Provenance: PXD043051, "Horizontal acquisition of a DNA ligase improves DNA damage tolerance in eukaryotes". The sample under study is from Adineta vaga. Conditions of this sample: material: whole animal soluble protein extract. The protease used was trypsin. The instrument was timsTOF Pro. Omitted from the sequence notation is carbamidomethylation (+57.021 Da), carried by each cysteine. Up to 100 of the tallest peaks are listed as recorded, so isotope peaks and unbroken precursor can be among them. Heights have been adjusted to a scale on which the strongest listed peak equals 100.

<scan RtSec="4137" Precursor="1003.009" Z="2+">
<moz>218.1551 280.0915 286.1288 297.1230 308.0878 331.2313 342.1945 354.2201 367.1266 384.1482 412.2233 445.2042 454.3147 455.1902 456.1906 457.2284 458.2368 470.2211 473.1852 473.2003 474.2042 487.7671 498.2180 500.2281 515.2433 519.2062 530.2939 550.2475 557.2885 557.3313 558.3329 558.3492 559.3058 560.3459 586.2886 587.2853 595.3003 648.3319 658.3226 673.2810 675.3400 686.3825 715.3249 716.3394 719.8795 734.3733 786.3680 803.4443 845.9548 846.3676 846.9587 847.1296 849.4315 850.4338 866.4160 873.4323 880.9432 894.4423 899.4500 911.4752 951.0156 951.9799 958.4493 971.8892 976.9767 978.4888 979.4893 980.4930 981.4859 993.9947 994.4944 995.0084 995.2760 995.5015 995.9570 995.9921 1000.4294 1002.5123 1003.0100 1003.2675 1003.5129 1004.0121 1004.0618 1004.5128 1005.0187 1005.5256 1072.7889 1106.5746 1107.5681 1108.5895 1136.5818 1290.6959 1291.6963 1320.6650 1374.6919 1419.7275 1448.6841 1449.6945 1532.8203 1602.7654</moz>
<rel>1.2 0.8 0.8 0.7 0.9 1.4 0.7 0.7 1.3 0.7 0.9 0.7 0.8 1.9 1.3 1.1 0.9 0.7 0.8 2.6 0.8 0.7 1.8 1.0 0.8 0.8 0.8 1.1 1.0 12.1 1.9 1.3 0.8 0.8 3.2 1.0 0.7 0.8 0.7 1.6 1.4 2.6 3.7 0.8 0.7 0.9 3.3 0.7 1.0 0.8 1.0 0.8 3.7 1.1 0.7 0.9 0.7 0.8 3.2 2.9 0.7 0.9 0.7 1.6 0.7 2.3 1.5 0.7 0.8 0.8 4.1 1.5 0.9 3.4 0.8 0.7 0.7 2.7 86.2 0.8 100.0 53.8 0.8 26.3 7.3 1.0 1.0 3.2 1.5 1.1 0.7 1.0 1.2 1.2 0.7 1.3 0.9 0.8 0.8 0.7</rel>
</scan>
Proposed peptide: NAESAIEALKEYEPEIAK
Probability correct: 99%
Molecular formula: C88H141N21O32; Theoretical neutral mass: 2004.0052 Da; Share of listed intensity explained: 83%; Bonds covered: 12 of 17; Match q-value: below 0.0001
Labelled peaks: 297.1230 -> b3-H2O | 331.2313 -> y3 | 384.1482 -> b4-H2O | 445.2042 -> a5 | 455.1902 -> b5-H2O | 456.1906 -> b5-H2O isotope | 473.2003 -> b5 | 474.2042 -> b5 isotope | 519.2062 -> int(EYEP) | 557.3313 -> y5 | 558.3329 -> y5 isotope | 586.2886 -> b6 | 686.3825 -> y6 | 715.3249 -> b7 | 716.3394 -> b13-NH3++ | 786.3680 -> b8 | 845.9548 -> y15++ | 849.4315 -> y7 | 850.4338 -> y7 isotope | 894.4423 -> b16++ | 899.4500 -> b9 | 978.4888 -> y8 | 979.4893 -> y8 isotope | 980.4930 -> y8 2nd isotope | 993.9947 -> parent-H2O++ | 994.4944 -> parent-NH3++ | 1003.0100 -> parent++ | 1003.5129 -> parent++ isotope | 1004.0121 -> parent++ 2nd isotope | 1004.5128 -> parent++ 3rd isotope | 1106.5746 -> y9 | 1107.5681 -> y9 isotope | 1290.6959 -> y11 | 1291.6963 -> y11 isotope | 1419.7275 -> y12 | 1448.6841 -> b13 | 1449.6945 -> b13 isotope | 1532.8203 -> y13